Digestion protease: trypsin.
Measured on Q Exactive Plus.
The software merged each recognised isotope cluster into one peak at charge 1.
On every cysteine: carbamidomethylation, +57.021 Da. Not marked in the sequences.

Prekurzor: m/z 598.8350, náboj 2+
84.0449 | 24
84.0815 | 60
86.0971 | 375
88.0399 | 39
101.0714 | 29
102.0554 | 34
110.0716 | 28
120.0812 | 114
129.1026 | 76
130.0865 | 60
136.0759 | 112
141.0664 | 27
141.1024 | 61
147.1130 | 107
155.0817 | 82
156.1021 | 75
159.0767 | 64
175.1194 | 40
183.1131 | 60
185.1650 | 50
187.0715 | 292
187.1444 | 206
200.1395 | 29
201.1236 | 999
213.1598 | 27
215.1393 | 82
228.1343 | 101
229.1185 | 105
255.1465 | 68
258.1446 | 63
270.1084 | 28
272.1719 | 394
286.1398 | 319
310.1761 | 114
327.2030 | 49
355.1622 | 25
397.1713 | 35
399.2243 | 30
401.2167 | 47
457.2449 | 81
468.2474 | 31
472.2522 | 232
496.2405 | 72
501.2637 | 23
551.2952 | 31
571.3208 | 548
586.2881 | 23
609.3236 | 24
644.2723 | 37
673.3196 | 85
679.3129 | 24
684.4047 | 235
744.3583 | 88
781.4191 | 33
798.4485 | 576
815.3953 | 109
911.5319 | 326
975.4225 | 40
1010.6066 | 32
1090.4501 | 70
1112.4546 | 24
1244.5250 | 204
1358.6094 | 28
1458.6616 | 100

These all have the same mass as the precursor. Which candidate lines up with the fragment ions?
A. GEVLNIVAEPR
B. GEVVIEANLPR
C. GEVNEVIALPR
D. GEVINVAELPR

Selected: A, GEVLNIVAEPR.

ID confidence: near certain
Fragment matches:
ion	m/z
imm. E-H2O	84.0449
imm. L/I	86.0971
imm. E	102.0554
a2	159.0767
y1	175.1194
internal-VL-CO	185.1650
b2	187.0715
internal-LN-CO	200.1395
internal-EV-CO	201.1236
internal-VL	213.1598
internal-LN	228.1343
internal-EV	229.1185
y2-NH3	255.1465
a3	258.1446
y2	272.1719
b3	286.1398
internal-VLN	327.2030
b4	399.2243
y3	401.2167
y4	472.2522
b5-NH3	496.2405
y5	571.3208
b6-NH3	609.3236
y6	684.4047
y7-NH3	781.4191
y7	798.4485
y8	911.5319
y9	1010.6066